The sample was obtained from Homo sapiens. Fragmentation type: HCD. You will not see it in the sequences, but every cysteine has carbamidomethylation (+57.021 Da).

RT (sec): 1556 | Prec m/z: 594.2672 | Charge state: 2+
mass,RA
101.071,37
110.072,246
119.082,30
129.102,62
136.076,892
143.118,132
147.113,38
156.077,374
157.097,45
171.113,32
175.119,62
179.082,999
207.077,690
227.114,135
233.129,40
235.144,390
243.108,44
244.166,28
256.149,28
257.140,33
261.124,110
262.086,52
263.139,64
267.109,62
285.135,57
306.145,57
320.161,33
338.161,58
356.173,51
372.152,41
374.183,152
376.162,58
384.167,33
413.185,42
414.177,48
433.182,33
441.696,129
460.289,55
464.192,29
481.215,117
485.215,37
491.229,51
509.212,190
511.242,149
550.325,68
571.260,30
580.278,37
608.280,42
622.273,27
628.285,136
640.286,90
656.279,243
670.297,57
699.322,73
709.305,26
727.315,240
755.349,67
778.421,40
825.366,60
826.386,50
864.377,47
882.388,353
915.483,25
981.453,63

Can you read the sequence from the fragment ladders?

Precursor m/z 594.2672, charge 2+, neutral mass 1186.520 Da.

y series, read from the C-terminus, beginning at water plus a proton (19.018):
y1 156.077: +137.059 = H
y2 227.114: +71.037 = A
y3 374.183: +147.069 = F
y4 511.242: +137.059 = H
y5 640.286: +129.044 = E
y7 825.366: +185.080 = possibly A + N, or G + Q
y8 882.388: +57.022 = G
y9 981.453: +99.065 = V
Difference between MH+ and the last y ion: 206.07 = Y with the terminal +43.01

Beginning at a proton (1.007), read the b ions from the N-terminus:
b1 207.077: +206.070 = Y with the terminal +43.01
b2 306.145: +99.068 = V

Partial sequence: (carb)-YVG[185.080]EHFAH.

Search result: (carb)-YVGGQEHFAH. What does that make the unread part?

185.080 Da is GQ, whose residues add up to 185.080.
Its calculated mass is 1186.516 Da, and the precursor gives 1186.520.

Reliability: firm, 99%
Annotated peaks:
immonium Q: 101.071
immonium H: 110.072
int VG-CO: 129.102
immonium Y: 136.076
y1+: 156.077
int VG: 157.097
a1+: 179.082
b1+: 207.077
y2+: 227.114
int GGQ: 243.108
int HF-CO: 257.140
int EH: 267.109
int HF: 285.135
b2+: 306.145
y3-H2O+: 356.173
int GGQE: 372.152
y3+: 374.183
y6-NH3++: 376.162
y7++: 413.185
int EHF: 414.177
y8-NH3++: 433.182
y8++: 441.696
b8++: 481.215
int EHFA: 485.215
y9++: 491.229
y4+: 511.242
y5-H2O+: 622.273
y5+: 640.286
y7+: 825.366
y8-H2O+: 864.377
y8+: 882.388
y9+: 981.453